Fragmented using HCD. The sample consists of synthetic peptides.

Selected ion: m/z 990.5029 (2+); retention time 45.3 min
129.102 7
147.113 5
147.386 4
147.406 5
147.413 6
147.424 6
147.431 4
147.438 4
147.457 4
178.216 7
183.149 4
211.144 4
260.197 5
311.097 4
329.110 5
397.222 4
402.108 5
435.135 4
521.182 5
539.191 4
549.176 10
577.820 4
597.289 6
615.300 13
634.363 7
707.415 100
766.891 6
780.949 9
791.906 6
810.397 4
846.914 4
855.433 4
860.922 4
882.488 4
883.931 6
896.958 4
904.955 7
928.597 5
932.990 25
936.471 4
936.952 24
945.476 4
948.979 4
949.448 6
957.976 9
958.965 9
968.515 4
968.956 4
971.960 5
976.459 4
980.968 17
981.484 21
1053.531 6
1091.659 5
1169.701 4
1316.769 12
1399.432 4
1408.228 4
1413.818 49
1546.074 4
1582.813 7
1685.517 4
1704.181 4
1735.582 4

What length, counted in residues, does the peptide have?
Length: 17 residues.

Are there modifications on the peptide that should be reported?
Yes (carbamidomethylation on C3).

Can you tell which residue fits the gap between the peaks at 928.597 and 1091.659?
The gap is 163.062, which matches tyrosine (Y), residue mass 163.063.

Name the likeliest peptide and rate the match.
{"DGC(cam)SFPPQYSALQRIIK": "99%"}

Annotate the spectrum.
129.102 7 y1-H2O
147.113 5 y1
147.386 4 n/a
147.406 5 n/a
147.413 6 n/a
147.424 6 n/a
147.431 4 n/a
147.438 4 n/a
147.457 4 n/a
178.216 7 n/a
183.149 4 n/a
211.144 4 n/a
260.197 5 y2
311.097 4 n/a
329.110 5 n/a
397.222 4 n/a
402.108 5 b4-H2O
435.135 4 n/a
521.182 5 n/a
539.191 4 n/a
549.176 10 b5-H2O
577.820 4 n/a
597.289 6 n/a
615.300 13 n/a
634.363 7 n/a
707.415 100 y12++
766.891 6 n/a
780.949 9 y13++
791.906 6 n/a
810.397 4 n/a
846.914 4 n/a
855.433 4 n/a
860.922 4 n/a
882.488 4 n/a
883.931 6 n/a
896.958 4 n/a
904.955 7 n/a
928.597 5 y8
932.990 25 y16++
936.471 4 n/a
936.952 24 n/a
945.476 4 n/a
948.979 4 n/a
949.448 6 n/a
957.976 9 n/a
958.965 9 n/a
968.515 4 n/a
968.956 4 n/a
971.960 5 n/a
976.459 4 n/a
980.968 17 n/a
981.484 21 n/a
1053.531 6 n/a
1091.659 5 y9
1169.701 4 n/a
1316.769 12 y11
1399.432 4 n/a
1408.228 4 n/a
1413.818 49 y12
1546.074 4 n/a
1582.813 7 n/a
1685.517 4 n/a
1704.181 4 n/a
1735.582 4 n/a

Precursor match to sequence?
Since the calculated m/z is 990.5040, the error works out to -1.1 ppm.

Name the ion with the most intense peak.
m/z 707.415, ion y12++, the last 12 residues (PPQYSALQRIIK), charge 2+.